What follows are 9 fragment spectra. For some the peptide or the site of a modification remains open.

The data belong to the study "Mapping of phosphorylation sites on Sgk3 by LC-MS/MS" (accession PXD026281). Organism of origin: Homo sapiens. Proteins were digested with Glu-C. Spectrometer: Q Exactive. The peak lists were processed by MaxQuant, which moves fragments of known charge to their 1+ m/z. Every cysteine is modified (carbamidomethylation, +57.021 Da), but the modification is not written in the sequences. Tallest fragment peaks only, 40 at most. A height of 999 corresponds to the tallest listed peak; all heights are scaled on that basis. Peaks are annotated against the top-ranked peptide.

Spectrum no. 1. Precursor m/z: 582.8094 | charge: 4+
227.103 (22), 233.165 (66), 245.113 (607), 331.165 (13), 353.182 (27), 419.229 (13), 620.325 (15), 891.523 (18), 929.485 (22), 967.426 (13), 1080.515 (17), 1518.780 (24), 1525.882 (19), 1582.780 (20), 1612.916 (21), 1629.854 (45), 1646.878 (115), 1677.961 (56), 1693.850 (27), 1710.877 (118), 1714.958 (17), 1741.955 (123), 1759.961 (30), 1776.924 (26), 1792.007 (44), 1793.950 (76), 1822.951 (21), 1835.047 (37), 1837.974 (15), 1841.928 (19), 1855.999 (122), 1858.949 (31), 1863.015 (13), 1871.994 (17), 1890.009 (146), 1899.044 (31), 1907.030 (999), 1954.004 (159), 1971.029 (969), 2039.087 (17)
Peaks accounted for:
227.103 y2-H2O
233.165 a2
245.113 y2
891.523 b7
1525.882 b12
1612.916 b13
1677.961 b14-CH4SO
1741.955 b14
1792.007 b15-CH4SO
1837.974 b15-H2O
1855.999 b15
1907.030 b16-CH4SO
1954.004 b16-NH3
1971.029 b16
Suggested sequence: LFKM(+15.99)RAKLFRFASENDLPE
Certainty: 90%
Alternative assignments: none found

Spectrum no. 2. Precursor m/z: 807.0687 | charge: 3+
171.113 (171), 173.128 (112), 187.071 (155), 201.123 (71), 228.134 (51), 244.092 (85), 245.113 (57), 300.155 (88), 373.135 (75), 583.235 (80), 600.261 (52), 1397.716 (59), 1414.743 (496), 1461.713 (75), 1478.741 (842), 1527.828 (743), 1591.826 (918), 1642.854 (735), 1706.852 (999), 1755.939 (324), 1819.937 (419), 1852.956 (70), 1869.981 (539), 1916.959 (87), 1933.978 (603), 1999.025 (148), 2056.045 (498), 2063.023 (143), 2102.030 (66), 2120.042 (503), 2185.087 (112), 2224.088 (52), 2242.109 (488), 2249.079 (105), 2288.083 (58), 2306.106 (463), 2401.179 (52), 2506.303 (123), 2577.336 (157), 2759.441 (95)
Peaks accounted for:
171.113 b2
187.071 internal-GE
228.134 internal-NL
244.092 internal-EN
300.155 b3
373.135 internal-GEGE
583.235 b6-NH3
600.261 b6
1414.743 y12-CH4SO
1461.713 y12-NH3
1478.741 y12
1527.828 y13-CH4SO
1591.826 y13
1642.854 y14-CH4SO
1706.852 y14
1755.939 y15-CH4SO
1819.937 y15
1869.981 y16-CH4SO
1916.959 y16-NH3
1933.978 y16
1999.025 y17-CH4SO
2056.045 y18-CH4SO
2063.023 y17
2102.030 y18-H2O
2120.042 y18
2185.087 y19-CH4SO
2242.109 y20-CH4SO
2249.079 y19
2288.083 y20-H2O
2306.106 y20
Suggested sequence: IGEGENLDLPYGLERAIQRM(+15.99)E
Certainty: 90%
Alternative assignments: none found

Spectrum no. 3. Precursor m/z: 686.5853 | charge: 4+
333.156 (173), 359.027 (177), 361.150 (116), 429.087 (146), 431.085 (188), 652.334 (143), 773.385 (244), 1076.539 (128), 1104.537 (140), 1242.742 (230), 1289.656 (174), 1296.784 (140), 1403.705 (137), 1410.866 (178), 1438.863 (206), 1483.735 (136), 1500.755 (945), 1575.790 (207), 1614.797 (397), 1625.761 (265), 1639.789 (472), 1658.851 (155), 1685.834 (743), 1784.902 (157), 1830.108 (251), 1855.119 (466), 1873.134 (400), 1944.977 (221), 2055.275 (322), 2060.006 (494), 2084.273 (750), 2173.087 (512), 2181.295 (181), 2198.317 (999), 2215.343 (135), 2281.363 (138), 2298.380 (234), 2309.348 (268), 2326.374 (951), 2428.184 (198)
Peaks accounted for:
652.334 y5
1076.539 a9
1104.537 b9
1289.656 b22-H2O 2+
1575.790 y14-CH4SO
1639.789 y14
Suggested sequence: YKGETKSFYPEEVSSM(+15.99)VLTKM(+15.99)KE
Certainty: 60%
Alternative assignments: none found

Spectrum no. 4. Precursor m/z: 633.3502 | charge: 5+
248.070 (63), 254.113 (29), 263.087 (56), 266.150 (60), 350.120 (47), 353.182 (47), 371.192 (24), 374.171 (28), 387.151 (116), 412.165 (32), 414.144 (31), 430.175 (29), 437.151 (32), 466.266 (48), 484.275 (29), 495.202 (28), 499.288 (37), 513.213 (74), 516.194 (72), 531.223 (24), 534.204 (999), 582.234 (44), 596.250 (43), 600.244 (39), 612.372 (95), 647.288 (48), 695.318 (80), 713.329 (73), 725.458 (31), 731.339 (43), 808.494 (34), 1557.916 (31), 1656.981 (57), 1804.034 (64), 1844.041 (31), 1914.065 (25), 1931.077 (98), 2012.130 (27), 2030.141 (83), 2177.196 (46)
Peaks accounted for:
499.288 b5
612.372 b6
725.458 b7
808.494 b8-H2O
1804.034 y16
2177.196 y19
Suggested sequence: DAKIAILTCPFEPPKPKTKHKLDVTSVE
Certainty: 60%
Alternative assignments: none found

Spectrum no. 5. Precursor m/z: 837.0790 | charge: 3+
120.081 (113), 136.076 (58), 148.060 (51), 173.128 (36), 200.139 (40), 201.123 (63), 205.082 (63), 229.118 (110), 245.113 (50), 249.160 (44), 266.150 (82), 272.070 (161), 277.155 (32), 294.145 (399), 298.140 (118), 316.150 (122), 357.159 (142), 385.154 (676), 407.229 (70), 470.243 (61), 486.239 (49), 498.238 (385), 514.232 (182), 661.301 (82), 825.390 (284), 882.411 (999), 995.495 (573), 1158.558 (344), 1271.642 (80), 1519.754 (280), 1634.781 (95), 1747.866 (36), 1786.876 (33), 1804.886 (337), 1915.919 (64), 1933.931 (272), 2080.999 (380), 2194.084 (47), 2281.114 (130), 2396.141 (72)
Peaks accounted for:
120.081 imm F
136.076 imm Y
148.060 y1
201.123 a2
229.118 b2
298.140 b3-H2O
316.150 b3
1519.754 y12
1634.781 y13
1747.866 y14
1786.876 y15-H2O
1804.886 y15
1915.919 y16-H2O
1933.931 y16
2080.999 y17
2194.084 y18
2281.114 y19
2396.141 y20
Suggested sequence: IDSLFEGIDFYTSITRARFEE
Certainty: 99%
Alternative assignments: none found

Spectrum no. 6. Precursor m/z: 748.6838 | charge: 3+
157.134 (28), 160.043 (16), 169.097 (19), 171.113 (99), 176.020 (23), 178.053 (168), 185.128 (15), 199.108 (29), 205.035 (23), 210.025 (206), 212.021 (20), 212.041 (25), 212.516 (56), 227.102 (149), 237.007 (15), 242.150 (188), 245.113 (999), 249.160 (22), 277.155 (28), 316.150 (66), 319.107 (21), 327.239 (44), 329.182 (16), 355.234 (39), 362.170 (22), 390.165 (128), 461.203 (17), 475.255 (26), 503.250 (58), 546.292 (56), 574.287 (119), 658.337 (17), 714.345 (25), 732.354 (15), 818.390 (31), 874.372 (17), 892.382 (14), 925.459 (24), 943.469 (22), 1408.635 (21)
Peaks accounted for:
157.134 internal-IA-CO
169.097 internal-AP
171.113 b2
185.128 internal-IA
199.108 internal-TP
227.102 y2-H2O
242.150 b3
245.113 y2
249.160 internal-YL-CO
277.155 internal-YL
316.150 y3
319.107 internal-CGT
327.239 a4
355.234 b4
390.165 internal-PEY
503.250 internal-PEYL
574.287 y5-H2O
658.337 b7
818.390 y7
943.469 b10-H2O
1408.635 b14-H2O
Suggested sequence: GIAISDTTTTFCGTPEYLAPE
Certainty: 90%
Alternative assignments: none found

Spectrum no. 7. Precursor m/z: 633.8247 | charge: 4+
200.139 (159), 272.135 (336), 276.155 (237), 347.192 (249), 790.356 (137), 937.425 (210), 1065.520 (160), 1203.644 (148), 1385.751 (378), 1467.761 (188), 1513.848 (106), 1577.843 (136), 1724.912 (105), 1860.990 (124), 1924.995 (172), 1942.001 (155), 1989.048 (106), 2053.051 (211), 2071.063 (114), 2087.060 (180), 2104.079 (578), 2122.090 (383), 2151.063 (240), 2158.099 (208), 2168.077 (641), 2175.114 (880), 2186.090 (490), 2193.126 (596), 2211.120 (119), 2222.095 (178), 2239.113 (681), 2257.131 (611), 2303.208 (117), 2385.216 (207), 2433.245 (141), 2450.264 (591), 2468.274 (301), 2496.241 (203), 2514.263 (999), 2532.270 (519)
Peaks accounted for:
200.139 internal-AK
272.135 b2
276.155 y2
347.192 y3
790.356 y7
937.425 y8
1065.520 y9
1467.761 b11
1577.843 b12-H2O
1724.912 b13-H2O
1924.995 b15-H2O
2053.051 b16-H2O
2071.063 b16
2122.090 b17-CH4SO
2158.099 a17
2168.077 b17-H2O
2186.090 b17
2193.126 b18-CH4SO
2239.113 b18-H2O
2257.131 b18
2385.216 b19
2532.270 prec
Suggested sequence: RDRRIYANM(+15.99)FKKFAEQDAKE
Certainty: 90%
Alternative assignments: none found

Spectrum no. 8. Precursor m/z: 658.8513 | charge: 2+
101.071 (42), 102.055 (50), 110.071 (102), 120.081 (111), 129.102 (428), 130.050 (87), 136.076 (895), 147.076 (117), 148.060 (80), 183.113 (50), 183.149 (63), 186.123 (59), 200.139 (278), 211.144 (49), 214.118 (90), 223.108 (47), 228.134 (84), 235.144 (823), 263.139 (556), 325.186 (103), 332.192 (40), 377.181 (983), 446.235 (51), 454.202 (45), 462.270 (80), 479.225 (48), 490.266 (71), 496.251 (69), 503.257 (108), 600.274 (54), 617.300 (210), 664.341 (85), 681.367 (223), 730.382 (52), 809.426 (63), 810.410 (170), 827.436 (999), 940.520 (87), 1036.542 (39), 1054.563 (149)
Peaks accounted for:
101.071 imm Q
130.050 y1-NH3
136.076 imm Y
147.076 y1
183.149 internal-LP-CO
186.123 internal-GK
200.139 internal-NL-CO
211.144 internal-LP
214.118 internal-VN
228.134 internal-NL
235.144 a2
263.139 b2
325.186 internal-NLP
332.192 y3
377.181 b3
446.235 y4
462.270 a4
490.266 b4
496.251 internal-PINGN
503.257 y5
600.274 y6-NH3
617.300 y6
730.382 y7
810.410 y8-NH3
827.436 y8
940.520 y9
1054.563 y10
Suggested sequence: YVNLPINGNGKQ
Certainty: 99%
Alternative assignments: none found

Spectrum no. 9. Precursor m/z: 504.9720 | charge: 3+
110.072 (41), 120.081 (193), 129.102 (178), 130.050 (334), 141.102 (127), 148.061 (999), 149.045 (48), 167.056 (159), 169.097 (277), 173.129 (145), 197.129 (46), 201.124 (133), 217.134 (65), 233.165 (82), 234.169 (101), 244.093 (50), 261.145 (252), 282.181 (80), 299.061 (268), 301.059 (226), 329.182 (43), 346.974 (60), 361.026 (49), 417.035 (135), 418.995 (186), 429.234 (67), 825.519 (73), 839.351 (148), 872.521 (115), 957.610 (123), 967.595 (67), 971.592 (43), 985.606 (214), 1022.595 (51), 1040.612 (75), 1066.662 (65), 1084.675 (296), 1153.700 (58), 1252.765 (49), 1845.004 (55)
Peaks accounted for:
129.102 b2 2+
130.050 y1-H2O
141.102 internal-PA-CO
148.061 y1
169.097 internal-PA
173.129 internal-IS-CO
197.129 internal-VP
201.124 internal-IS
261.145 y2
282.181 internal-PAL
329.182 internal-SIQ
429.234 y4
872.521 b8
957.610 a9
967.595 b9-H2O
985.606 b9
1066.662 b10-H2O
1084.675 b10
1252.765 b12
Suggested sequence: KKISSIQSIVPALE
Certainty: 90%
Alternative assignments: none found